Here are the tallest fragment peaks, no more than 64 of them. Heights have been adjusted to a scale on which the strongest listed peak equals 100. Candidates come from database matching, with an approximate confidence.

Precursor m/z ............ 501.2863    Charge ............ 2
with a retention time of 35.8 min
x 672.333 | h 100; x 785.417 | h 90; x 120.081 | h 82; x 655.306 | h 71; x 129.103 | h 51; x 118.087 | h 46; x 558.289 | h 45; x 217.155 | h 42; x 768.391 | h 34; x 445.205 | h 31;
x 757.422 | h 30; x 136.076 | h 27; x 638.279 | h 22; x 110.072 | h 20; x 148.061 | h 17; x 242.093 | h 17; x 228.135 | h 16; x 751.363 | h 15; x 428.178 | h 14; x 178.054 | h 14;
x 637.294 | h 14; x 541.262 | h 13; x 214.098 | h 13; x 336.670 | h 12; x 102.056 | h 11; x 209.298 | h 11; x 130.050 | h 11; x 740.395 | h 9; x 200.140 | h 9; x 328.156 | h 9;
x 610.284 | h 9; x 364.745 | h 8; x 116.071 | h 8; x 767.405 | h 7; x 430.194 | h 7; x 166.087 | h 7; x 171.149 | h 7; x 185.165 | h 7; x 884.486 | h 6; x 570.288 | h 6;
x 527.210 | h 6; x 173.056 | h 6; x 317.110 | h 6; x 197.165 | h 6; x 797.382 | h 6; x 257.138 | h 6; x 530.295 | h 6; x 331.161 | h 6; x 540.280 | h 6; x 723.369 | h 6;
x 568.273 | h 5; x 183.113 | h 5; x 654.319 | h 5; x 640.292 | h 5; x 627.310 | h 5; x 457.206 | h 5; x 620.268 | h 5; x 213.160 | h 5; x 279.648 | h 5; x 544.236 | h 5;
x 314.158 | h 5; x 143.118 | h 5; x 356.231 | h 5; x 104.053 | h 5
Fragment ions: y1 at 118.09; y2 at 217.16; b3 at 331.16; b4 at 445.21; b5 at 558.29; b5²⁺ at 279.65; b6 at 672.33; b6²⁺ at 336.67; b7 at 785.42; b8 at 884.49; b4-NH3 at 428.18; b4-H2O²⁺ at 214.10; b5-H2O at 540.28; b5-NH3 at 541.26; b6-H2O at 654.32; b6-NH3 at 655.31; b6-NH3²⁺ at 328.16; b7-H2O at 767.41; b7-NH3 at 768.39; a5 at 530.30; a7 at 757.42; int IV-CO at 185.17; int NL-CO at 200.14; int IV at 213.16; int NL at 228.14; int SDN at 317.11; int SDNL at 430.19; int DNLN at 457.21
Possible identities:
1. KSDNLNIVV, probability 99%
Formula: C43H76N12O15
Precursor mass error: +2.7 ppm
Explained intensity: 59%
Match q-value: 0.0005
Specificity: one end was not made by the enzyme

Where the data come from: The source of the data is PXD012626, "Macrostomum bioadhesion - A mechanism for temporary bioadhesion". Sample source (organism): Macrostomum lignano. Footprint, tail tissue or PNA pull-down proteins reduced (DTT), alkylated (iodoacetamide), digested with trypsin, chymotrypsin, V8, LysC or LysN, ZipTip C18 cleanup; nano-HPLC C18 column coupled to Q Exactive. Recorded for this sample: strain: DV1; material: tail tissue; extract: deglycosylated. For digestion, Lys-N was used. Instrument = Q Exactive; fragmentation = HCD.